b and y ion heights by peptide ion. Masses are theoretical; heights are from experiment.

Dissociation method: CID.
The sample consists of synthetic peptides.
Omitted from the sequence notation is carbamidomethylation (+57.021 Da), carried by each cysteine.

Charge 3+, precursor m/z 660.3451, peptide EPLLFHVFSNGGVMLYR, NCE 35
226.1368	26	y3++
227.1026	2	b2+
291.6570	68	y4++
338.1823	115	y2+
340.1867	10	b3+
341.1913	35	y5++
369.2027	23	b6++
398.2127	32	y7++
418.7369	7	b7++
451.2664	206	y3+
453.2708	11	b4+
455.2342	74	y8++
492.2711	11	b8++
498.7502	74	y9++
572.2844	97	y10++
582.3068	999	y4+
592.8086	98	b10++
600.3392	21	b5+
621.8186	76	y11++
649.8300	24	b12++
681.3752	278	y5+
690.3481	207	y12++
699.3643	53	b13++
737.3981	4	b6+
738.3967	142	y6+
763.8823	365	y13++
764.8845	36	b14++
795.4182	154	y7+
821.4265	26	b15++
876.9664	90	y15++
909.4611	86	y8+
925.4927	21	y16++
983.5349	13	b8+
996.4931	42	y9+
1070.5669	10	b9+
1143.5615	5	y10+
1184.6099	1	b10+
1379.6888	53	y12+
1397.7212	2	b13+

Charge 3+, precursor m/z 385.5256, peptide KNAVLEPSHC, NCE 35
157.5948	2	b3++
158.5573	3	y2++
179.0485	30	y1+
202.0733	1	y3++
207.1290	13	b4++
243.1452	108	b2+
316.1074	12	y2+
328.1923	698	b6++
371.6631	51	y6++
376.7187	10	b7++
403.1394	33	y3+
413.2507	413	b4+
420.2347	7	b8++
421.1973	6	y7++
456.7158	10	y8++
488.7642	19	b9++
500.1922	999	y4+
513.7373	21	y9++
526.3348	389	b5+
629.2348	51	y5+
655.3774	306	b6+
742.3188	5	y6+
752.4301	1	b7+
839.4622	1	b8+
841.3873	1	y7+
912.4244	1	y8+

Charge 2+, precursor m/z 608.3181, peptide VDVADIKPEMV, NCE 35
215.1026	107	b2+
249.1267	71	y2+
302.1622	5	y5++
314.1711	219	b3+
371.2107	27	b7++
378.1693	9	y3+
385.2082	131	b4+
416.2177	13	y7++
419.7371	5	b8++
475.2221	999	y4+
484.2584	65	b9++
500.2351	290	b5+
501.2704	311	y9++
549.7786	630	b10++
558.7839	69	y10++
603.3171	36	y5+
613.3192	241	b6+
716.4011	385	y6+
741.4141	147	b7+
831.4280	623	y7+
838.4669	9	b8+
902.4652	631	y8+
967.5095	185	b9+
1001.5336	268	y9+
1098.5499	252	b10+
1116.5605	38	y10+

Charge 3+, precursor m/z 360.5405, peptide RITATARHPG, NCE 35
173.0921	295	y2+
186.1237	1	b3++
269.1483	5	y5++
270.1924	2	b2+
272.1661	2	b5++
310.1510	4	y3+
319.6721	20	y6++
371.2401	10	b3+
385.7352	131	b7++
405.7145	4	y8++
442.2773	30	b4+
454.2647	999	b8++
462.2565	5	y9++
466.2521	12	y4+
537.2892	18	y5+
543.3250	8	b5+
614.3621	7	b6+
638.3369	7	y6+
709.3740	3	y7+
770.4631	34	b7+
810.4217	3	y8+
923.5057	1	y9+

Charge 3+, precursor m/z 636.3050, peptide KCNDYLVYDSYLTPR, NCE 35
187.1133	7	y3++
202.0916	11	b3++
259.6050	15	b4++
272.1717	457	y2+
289.1329	9	b2+
325.1870	77	y5++
341.1367	26	b5++
368.7030	16	y6++
373.2194	810	y3+
397.6787	56	b6++
403.1758	32	b3+
426.2165	59	y7++
447.2129	184	b7++
486.3035	918	y4+
507.7482	91	y8++
518.2028	47	b4+
528.7446	110	b8++
557.2824	103	y9++
586.2581	104	b9++
613.8244	213	y10++
629.7740	333	b10++
649.3668	249	y5+
681.2661	91	b5+
711.3057	372	b11++
736.3988	134	y6+
767.8478	999	b12++
794.3502	250	b6+
809.8910	186	y13++
818.3716	742	b13++
851.4258	146	y7+
866.8980	29	b14++
893.4186	389	b7+
1014.4891	153	y8+
1056.4819	46	b8+
1113.5575	20	y9+
1171.5088	7	b9+
1258.5409	23	b10+
1389.7048	7	y11+
1421.6042	7	b11+

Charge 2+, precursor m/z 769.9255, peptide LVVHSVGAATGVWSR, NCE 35
262.1510	15	y2+
312.2282	9	b3+
382.2267	5	b8++
424.2247	6	y8++
448.2303	102	y3+
449.2871	129	b4+
468.2691	13	b10++
502.2696	6	y10++
536.3191	146	b5+
546.3140	9	b12++
547.2987	34	y4+
604.3202	146	y5+
614.3151	592	y12++
635.3875	142	b6+
639.3537	11	b13++
663.8493	254	y13++
692.4090	91	b7+
705.3679	184	y6+
713.3835	46	y14++
763.4461	5	b8+
776.4050	152	y7+
834.4832	95	b9+
847.4421	158	y8+
904.4636	999	y9+
935.5309	45	b10+
992.5524	25	b11+
1003.5320	454	y10+
1090.5640	714	y11+
1091.6207	369	b12+
1227.6229	115	y12+
1277.7001	25	b13+
1326.6913	28	y13+
1364.7321	34	b14+
1425.7598	1	y14+